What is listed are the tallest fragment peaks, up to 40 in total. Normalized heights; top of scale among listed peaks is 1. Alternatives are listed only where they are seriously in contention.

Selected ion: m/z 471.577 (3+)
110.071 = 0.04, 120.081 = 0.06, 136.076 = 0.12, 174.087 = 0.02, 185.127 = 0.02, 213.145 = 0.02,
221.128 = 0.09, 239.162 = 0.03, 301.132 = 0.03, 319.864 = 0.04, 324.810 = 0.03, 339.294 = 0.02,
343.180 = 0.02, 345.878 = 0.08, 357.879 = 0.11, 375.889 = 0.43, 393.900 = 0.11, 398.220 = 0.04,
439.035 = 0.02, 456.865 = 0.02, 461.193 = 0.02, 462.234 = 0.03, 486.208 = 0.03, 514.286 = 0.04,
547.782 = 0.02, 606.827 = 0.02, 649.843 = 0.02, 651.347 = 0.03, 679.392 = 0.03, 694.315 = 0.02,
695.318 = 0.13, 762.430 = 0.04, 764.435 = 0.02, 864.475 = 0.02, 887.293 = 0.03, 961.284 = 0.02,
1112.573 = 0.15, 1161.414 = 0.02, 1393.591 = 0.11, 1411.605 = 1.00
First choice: NSVSNFLHSLER[Label:13C(6)15N(4)] (prob. 0.85)
Monoisotopic mass: 1411.7083 Da | Share of listed intensity explained: 13% | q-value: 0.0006 | Protein match: Acetyl-CoA carboxylase 1 (ACACA, Q13085) | Position in protein: 646-657 | Order taken from the database: S2-V3, S4-F6, S9-E11
Ions assigned:
185.127,y1
514.286,y4
651.347,y5
764.435,y6
1112.573,y9
649.843,y11^2+
547.782,y9-H2O^2+
174.087,a2
110.071,H immonium
120.081,F immonium

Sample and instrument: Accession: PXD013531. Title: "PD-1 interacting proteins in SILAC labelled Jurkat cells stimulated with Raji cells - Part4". The origin of the sample is Homo sapiens. Sample details: strain: Jurkat T cells with heavy-labelled Raji B cells; material: PD-1-OST affinity-purified complexes from cell lysate; extract: Strep-Tactin affinity purification. Proteolysis was carried out with trypsin. Acquisition instrument: Orbitrap Fusion Lumos. Peaks come from MaxQuant's processed lists, in which most multiply charged fragments are given as 1+.